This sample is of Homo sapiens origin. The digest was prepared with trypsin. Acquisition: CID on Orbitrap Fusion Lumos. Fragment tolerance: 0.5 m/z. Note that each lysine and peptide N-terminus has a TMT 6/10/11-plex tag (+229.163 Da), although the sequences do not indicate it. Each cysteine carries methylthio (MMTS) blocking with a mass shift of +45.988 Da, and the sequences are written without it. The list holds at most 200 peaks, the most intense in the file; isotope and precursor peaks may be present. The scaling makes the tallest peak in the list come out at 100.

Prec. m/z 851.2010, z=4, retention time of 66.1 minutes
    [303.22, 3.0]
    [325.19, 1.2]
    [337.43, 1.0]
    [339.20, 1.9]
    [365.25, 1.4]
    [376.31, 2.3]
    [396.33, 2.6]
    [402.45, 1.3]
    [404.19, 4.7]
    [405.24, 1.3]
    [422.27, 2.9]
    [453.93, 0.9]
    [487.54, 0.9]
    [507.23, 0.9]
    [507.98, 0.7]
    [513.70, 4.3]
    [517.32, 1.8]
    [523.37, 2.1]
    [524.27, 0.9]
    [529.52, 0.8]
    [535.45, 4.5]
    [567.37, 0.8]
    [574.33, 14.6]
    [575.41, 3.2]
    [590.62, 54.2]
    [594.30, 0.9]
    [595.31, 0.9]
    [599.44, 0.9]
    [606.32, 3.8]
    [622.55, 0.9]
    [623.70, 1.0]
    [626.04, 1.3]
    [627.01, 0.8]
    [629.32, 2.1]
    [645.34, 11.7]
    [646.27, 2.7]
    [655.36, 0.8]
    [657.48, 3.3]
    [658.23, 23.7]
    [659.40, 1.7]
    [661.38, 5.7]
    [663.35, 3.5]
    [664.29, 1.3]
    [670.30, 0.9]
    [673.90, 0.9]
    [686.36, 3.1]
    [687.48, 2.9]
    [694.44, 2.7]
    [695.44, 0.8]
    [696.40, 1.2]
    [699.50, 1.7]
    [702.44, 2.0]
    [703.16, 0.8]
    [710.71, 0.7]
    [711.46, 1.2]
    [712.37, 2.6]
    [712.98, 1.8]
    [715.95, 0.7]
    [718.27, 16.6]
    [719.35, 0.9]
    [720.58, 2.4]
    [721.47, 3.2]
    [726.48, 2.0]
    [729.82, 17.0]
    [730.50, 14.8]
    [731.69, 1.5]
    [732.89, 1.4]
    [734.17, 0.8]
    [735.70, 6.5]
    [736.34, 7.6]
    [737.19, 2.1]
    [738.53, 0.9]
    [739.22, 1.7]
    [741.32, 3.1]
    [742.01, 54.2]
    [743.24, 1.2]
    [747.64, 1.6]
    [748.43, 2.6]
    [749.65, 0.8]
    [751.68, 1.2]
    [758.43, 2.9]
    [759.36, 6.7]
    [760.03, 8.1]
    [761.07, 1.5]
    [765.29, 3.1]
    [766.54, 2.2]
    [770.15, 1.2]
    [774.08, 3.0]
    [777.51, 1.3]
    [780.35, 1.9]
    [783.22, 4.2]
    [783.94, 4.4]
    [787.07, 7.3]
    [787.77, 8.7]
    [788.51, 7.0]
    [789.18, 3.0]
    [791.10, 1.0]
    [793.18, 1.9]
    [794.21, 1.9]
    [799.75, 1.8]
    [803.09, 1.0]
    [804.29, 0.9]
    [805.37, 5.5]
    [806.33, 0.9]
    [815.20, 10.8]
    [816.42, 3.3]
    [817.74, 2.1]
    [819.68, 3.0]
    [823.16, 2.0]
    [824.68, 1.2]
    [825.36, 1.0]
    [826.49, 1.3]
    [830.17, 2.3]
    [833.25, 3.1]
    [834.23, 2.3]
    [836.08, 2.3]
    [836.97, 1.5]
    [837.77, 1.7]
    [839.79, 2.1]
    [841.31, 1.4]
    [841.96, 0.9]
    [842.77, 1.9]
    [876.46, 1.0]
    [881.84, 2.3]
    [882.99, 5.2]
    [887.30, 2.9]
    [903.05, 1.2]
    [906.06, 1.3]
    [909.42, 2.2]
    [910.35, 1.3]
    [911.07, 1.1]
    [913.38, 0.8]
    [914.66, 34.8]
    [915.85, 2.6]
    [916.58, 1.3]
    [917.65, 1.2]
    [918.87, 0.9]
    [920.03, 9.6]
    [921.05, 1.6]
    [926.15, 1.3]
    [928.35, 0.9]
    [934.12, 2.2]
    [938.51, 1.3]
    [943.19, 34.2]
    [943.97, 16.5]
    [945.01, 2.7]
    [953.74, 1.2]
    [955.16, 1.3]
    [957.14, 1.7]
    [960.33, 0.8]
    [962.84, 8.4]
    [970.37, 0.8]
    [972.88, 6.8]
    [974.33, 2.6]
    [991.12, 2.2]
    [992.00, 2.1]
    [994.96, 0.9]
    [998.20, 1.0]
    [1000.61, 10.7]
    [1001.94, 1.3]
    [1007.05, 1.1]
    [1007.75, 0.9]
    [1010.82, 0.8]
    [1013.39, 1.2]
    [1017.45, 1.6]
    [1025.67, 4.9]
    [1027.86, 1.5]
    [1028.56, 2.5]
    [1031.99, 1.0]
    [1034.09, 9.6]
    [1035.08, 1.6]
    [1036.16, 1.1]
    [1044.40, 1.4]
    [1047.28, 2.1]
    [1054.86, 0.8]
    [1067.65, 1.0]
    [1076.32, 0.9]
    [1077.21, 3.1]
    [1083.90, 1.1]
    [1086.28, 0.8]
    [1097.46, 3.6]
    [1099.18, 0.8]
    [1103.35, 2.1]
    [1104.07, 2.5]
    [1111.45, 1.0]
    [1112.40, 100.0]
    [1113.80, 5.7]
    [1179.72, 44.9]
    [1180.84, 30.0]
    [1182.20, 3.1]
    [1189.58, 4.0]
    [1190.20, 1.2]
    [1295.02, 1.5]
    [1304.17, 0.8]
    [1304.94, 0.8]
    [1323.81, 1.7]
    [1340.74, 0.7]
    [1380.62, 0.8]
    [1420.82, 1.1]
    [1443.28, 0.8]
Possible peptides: {"GDAGQP[Oxidation]GEKGSP[Oxidation]GAQGPP[Oxidation]GAPGPLGIAGITGAR": "60%"}
Labelled peaks:
- y3, 303.22
- y4, 404.19
- y6, 574.33
- y7, 645.34
- y8, 758.43
- y11, 1025.67
- y13, 1179.72
- y13²⁺, 590.62
- y17²⁺, 759.36
- y18²⁺, 787.77
- b5, 658.23
- b11²⁺, 729.82
- b15²⁺, 914.66
- b16²⁺, 943.19
- b20²⁺, 1112.40
- b13²⁺ or y9, 815.20
- y4 isotope, 405.24
- y6 isotope, 575.41
- y7 isotope, 646.27
- b5 isotope, 659.40
- y13 isotope, 1180.84